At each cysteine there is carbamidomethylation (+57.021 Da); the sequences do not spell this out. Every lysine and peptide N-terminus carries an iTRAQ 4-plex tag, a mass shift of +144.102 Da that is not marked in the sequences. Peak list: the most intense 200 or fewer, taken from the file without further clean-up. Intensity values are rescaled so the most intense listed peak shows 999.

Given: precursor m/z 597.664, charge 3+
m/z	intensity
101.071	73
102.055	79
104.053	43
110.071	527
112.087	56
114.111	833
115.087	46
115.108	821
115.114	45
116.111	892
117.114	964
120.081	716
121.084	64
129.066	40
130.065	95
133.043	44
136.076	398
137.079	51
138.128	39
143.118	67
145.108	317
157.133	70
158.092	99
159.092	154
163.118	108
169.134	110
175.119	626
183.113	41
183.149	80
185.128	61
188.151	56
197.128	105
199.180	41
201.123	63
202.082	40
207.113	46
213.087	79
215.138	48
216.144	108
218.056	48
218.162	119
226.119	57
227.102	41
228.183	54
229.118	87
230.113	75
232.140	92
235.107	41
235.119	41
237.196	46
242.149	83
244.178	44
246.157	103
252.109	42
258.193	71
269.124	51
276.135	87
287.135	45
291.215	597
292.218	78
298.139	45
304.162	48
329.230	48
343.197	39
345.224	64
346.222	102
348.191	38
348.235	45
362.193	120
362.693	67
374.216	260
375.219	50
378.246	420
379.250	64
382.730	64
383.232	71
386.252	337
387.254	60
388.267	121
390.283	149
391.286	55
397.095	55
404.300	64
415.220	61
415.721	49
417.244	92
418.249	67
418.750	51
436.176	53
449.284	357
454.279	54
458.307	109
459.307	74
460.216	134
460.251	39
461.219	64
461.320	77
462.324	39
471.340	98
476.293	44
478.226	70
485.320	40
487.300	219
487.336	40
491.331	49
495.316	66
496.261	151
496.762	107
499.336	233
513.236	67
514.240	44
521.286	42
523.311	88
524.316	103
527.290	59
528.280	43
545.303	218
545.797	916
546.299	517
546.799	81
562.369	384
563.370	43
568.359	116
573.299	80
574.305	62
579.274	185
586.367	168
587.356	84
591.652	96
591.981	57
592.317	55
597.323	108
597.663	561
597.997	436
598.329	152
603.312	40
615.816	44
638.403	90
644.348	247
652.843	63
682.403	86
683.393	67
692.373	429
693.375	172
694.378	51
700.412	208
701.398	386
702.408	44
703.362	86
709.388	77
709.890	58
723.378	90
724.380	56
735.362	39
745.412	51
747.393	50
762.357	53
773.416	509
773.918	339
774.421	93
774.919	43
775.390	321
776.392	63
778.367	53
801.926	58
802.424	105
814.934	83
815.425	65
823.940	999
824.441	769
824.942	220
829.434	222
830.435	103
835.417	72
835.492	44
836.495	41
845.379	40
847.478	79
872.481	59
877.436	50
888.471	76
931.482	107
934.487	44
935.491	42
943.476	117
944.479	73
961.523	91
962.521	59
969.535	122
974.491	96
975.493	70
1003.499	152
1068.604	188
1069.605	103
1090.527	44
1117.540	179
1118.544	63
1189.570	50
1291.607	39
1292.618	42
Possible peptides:
  TGAIVDVPVGEELLGR + a sodium ion in place of a proton (+21.982 Da) (site open), 90%
Source protein: ATP synthase F(1) complex subunit alpha, mitochondrial (Atp5f1a, Q03265)
Location: 134-149
Taxon: Mus musculus
Measured neutral mass: 1789.970 Da
Interpreted peaks: imm E = 102.055 | imm R-NH3 = 112.087 | reporter ion = 114.111 | reporter ion = 115.108 | reporter ion = 115.114 | reporter ion = 116.111 | reporter ion = 117.114 | intact tag = 145.108 | y1-NH3 = 158.092 | y1 = 175.119 | a1 = 218.162 | y2 = 232.140 | b1 = 246.157 | y3 = 345.224 | a3 = 346.222 | b3 = 374.216 | b3 isotope = 375.219 | y4 = 458.307 | a4 = 459.307 | b4 = 487.300 | b5-H2O = 568.359 | b5 = 586.367 | y5 = 587.356 | precursor^3+ = 597.663 | precursor^3+ isotope = 597.997 | precursor^3+ 2nd isotope = 598.329 | y11^2+ = 603.312 | y12^2+ = 652.843 | y13^2+ = 709.388 | y13^2+ isotope = 709.890 | b6 = 723.378 | b6 isotope = 724.380 | y7 = 773.416 | y7 isotope = 774.421 | y8 = 872.481 | y9 = 969.535 | y10 = 1068.604 | y10 isotope = 1069.605

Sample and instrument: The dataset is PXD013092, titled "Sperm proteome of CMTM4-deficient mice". organism=Mus musculus. Proteins were digested with trypsin. Instrument | Q Exactive.